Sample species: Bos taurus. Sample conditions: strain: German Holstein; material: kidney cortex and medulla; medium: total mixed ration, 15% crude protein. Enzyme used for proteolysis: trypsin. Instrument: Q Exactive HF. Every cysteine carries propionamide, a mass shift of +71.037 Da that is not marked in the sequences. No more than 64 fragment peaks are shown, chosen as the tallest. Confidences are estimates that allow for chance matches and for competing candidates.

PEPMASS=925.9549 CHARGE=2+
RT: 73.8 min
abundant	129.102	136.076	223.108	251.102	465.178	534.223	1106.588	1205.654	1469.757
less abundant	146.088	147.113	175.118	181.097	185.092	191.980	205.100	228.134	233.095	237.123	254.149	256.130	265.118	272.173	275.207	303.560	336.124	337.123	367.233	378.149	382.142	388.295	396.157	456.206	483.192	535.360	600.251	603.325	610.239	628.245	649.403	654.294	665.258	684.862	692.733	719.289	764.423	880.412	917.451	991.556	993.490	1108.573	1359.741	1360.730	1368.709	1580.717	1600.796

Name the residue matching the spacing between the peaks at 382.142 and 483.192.
A difference of 101.050 is observed; it matches threonine (T), residue mass 101.048.

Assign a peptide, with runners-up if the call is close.
SYMTYVDNIDNFLKK
Match probability: 0.99
Alternatives: none found

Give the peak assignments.
- y1-18, 129.102
- imm(Y), 136.076
- y1, 147.113
- a2, 223.108
- internal NI, 228.134
- b2-18, 233.095
- internal TY-28, 237.123
- b2, 251.102
- internal TY, 265.118
- y2, 275.207
- internal YMT-18, 378.149
- b3, 382.142
- y3, 388.295
- internal YMT, 396.157
- b4-18, 465.178
- b4, 483.192
- y4, 535.360
- y10(2+), 603.325
- b5-18, 628.245
- y5, 649.403
- y11(2+), 684.862
- y6, 764.423
- y8, 991.556
- y9, 1106.588
- y10, 1205.654
- y11, 1368.709
- y12, 1469.757
- y13, 1600.796

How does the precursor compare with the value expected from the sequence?
We calculate m/z 925.9533, so the error is +1.7 ppm.

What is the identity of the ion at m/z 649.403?
At m/z 649.403: y5, corresponding to the last 5 residues (NFLKK), charge 1+.

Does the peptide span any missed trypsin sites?
No cut occurred after K14, so the count is 1.

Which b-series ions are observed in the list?
b2, b3 and b4.